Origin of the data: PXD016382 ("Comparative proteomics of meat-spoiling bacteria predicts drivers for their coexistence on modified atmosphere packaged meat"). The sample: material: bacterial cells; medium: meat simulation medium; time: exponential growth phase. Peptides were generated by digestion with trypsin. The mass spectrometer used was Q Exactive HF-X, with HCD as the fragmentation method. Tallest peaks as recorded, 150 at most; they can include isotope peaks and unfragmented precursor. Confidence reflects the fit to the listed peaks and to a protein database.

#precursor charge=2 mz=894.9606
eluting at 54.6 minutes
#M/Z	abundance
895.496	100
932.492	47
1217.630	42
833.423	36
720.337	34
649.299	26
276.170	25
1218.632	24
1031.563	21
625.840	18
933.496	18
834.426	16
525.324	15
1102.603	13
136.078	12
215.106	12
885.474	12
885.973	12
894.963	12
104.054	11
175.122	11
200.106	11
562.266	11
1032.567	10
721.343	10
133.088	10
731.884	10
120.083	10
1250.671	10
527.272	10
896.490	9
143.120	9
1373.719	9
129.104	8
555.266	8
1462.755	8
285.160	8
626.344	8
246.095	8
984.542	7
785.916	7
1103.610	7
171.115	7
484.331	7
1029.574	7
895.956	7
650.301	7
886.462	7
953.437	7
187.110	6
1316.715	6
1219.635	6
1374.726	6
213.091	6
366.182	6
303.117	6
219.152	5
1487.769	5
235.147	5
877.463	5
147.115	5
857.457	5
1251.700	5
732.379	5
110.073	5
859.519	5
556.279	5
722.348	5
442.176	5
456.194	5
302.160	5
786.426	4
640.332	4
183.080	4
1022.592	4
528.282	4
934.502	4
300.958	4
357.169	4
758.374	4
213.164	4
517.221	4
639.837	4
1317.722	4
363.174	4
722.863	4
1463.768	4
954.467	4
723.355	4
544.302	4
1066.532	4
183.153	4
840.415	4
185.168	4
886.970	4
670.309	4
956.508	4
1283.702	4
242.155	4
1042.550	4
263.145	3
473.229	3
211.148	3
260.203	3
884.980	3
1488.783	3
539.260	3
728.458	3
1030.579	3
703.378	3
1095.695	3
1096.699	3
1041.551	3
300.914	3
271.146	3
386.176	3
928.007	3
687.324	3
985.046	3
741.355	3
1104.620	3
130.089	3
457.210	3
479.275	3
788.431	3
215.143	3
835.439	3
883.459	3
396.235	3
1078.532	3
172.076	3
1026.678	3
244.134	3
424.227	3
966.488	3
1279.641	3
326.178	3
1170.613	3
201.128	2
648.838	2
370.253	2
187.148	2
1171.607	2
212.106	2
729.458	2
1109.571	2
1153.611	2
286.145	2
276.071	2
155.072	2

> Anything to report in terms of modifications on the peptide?
No, none to report.

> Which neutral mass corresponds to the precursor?
Subtract 1.00728 from the m/z and multiply the result by 2: 1787.907 Da.

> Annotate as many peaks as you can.
175.122 is y1 +R | 276.170 is y2 +T | 562.266 is y5 +GND | 649.299 is y6 +S | 720.337 is y7 +A | 833.423 is y8 +L | 932.492 is y9 +V | 1031.563 is y10 +V | 1102.603 is y11 +A | 1217.630 is y12 +D | 1373.719 is y14 +GV | 1487.769 is y15 +N | 171.115 is b2 +GI | 302.160 is b3 +M | 473.229 is b5 +NG | 687.324 is b7 +VD | 956.508 is b10 +AVV | 456.194 is b5-NH3 | 555.266 is b6-NH3 | 143.120 is a2 | 894.963 is precursor++ | 172.076 is int(NG) | 185.168 is int(VL-CO) | 187.110 is int(VD-CO) | 213.164 is int(VL) | 215.106 is int(VD) | 246.095 is int(MN) | 271.146 is int(NGV) | 286.145 is int(VDA) | 303.117 is int(MNG) | 386.176 is int(NGVD) | 104.054 is imm M | 650.301 is y6 isotope | 721.343 is y7 isotope | 722.348 is y7 2nd isotope | 723.355 is y7 3rd isotope | 834.426 is y8 isotope | 933.496 is y9 isotope | 934.502 is y9 2nd isotope | 1032.567 is y10 isotope | 1103.610 is y11 isotope | 1104.620 is y11 2nd isotope | 1218.632 is y12 isotope | 1219.635 is y12 2nd isotope | 1374.726 is y14 isotope | 1488.783 is y15 isotope

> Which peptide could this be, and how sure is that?
GIMNGVDAVVLASGNDTR
Certainty: firm

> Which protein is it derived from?
3-hydroxy-3-methylglutaryl coenzyme A reductase (mvaA, A0A2X0RX05, Brochothrix thermosphacta), residues 263 to 280; number of other genes with the same peptide: 1.

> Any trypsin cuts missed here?
None were missed.

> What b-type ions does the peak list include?
b2, b3, b5, b7 and b10.